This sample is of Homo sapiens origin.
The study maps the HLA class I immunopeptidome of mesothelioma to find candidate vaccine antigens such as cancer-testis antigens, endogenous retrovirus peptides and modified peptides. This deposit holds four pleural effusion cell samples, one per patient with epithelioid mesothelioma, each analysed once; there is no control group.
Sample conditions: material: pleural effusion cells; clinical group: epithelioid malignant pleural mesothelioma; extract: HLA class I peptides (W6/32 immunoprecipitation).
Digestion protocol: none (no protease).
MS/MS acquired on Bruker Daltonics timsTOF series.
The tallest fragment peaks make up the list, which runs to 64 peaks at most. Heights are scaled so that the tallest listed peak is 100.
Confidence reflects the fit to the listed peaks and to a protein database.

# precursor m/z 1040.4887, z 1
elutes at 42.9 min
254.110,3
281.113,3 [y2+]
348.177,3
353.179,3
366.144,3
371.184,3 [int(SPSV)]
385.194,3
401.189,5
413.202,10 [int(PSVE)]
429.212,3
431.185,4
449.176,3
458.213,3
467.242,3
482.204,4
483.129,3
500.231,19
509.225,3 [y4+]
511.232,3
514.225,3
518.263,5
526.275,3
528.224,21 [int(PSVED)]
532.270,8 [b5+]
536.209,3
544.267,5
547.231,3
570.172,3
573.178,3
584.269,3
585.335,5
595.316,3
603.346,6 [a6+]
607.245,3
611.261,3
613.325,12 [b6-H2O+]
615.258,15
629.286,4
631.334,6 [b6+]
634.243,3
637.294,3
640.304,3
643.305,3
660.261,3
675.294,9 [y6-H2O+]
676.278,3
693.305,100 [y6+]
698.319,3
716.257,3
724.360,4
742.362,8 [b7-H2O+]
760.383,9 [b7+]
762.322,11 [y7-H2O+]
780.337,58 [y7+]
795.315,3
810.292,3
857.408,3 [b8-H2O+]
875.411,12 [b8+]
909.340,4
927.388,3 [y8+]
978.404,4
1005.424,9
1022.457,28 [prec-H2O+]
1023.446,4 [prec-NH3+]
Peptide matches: {"IFSPSVEDF": 0.99}
Mods: none | Calculated monoisotopic mass: 1039.4862 Da | Matched intensity: 65% | Protein: Dolichyl-diphosphooligosaccharide--protein glycosyltransferase 48 kDa subunit (DDOST, P39656) | Protein positions: 99-107 | Protein's organism: Homo sapiens